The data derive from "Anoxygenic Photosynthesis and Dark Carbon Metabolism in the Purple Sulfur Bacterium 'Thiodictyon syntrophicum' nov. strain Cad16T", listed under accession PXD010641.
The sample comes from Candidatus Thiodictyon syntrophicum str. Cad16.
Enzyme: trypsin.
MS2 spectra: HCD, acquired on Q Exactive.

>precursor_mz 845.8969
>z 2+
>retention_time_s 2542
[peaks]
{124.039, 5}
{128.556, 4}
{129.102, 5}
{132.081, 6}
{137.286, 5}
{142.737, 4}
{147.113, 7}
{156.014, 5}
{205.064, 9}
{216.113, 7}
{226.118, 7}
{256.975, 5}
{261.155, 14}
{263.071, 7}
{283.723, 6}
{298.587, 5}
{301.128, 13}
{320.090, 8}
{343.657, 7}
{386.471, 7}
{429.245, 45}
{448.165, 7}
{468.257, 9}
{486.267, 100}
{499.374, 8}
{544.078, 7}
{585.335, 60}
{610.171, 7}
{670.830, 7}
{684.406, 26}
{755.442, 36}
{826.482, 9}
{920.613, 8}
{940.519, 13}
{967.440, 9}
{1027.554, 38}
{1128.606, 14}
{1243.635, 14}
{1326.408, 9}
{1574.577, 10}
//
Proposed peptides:
1) GWGM(+15.99)DTSNAAVVGPANK	0.99
Modified residues: oxidation on M4 | Chemical formula: C71H111N21O25S | Calculated mass: 1689.7781 Da | Mass error: +0.7 ppm | Cleavages seen: 13 of 16 | Protein's organism: Candidatus Thiodictyon | Measured neutral mass: 1689.779 Da | Order taken from the database: G1-G3, P14-A15
Labelled peaks:
147.11 → y1
261.16 → y2
429.25 → y4
486.27 → y5
585.34 → y6
684.41 → y7
755.44 → y8
826.48 → y9
940.52 → y10
1027.55 → y11
1128.61 → y12
1243.64 → y13
301.13 → b3
448.17 → b4
129.10 → y1-H2O
216.11 → a2
205.06 → internal GM(+15.99)
226.12 → internal GPA
263.07 → internal M(+15.99)D
320.09 → internal GM(+15.99)D